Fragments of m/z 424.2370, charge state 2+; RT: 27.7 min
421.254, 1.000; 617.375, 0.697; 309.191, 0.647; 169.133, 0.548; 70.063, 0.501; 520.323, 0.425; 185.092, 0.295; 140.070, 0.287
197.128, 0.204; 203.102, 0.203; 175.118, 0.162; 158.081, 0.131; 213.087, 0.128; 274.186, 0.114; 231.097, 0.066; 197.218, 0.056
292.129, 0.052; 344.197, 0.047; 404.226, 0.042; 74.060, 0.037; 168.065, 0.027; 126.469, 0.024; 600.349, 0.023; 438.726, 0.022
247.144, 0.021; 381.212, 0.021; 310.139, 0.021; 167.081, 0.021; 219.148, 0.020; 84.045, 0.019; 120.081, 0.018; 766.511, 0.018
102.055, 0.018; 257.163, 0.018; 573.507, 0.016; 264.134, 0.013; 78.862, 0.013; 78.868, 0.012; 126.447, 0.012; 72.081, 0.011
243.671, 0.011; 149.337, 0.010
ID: ETPVFVR (near certain, 99%)
Calculated monoisotopic mass: 846.4600 Da
Mass error: -0.6 ppm
Explained intensity: 83%
Backbone bonds with an ion: 5 of 6
Source protein: Catalase (SMACR_04557, A0A8S8ZIV8)
Position in protein: 152-158
Neutral mass: 846.459 Da
Order taken from the database: E1-T2
What each peak is: 70.063 Imm-P; 72.081 Imm-V; 74.060 Imm-T; 84.045 Imm-E-H2O; 102.055 a1; 120.081 Imm-F; 169.133 internal PV-CO; 175.118 y1; 197.128 internal PV; 203.102 a2; 213.087 b2-H2O; 219.148 internal VF-CO; 231.097 b2; 247.144 internal VF; 257.163 y2-NH3; 274.186 y2; 309.191 y5^2+; 310.139 b3-H2O; 344.197 internal PVF; 404.226 y3-NH3; 421.254 y3; 520.323 y4; 600.349 y5-NH3; 617.375 y5

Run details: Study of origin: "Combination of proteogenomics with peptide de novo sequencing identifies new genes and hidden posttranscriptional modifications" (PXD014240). Organism: Sordaria macrospora. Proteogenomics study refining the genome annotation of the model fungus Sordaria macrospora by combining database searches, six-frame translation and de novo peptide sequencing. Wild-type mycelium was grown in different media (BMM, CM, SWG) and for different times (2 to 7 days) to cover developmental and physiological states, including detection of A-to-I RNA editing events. Sample details: strain: R19027 (wild type); genotype: wild type; genome: PRJNA391581; material: mycelium; time: 7 days; medium: BMM liquid medium; method: trypsin digestion, pH 8. Enzymatic digestion was performed using trypsin.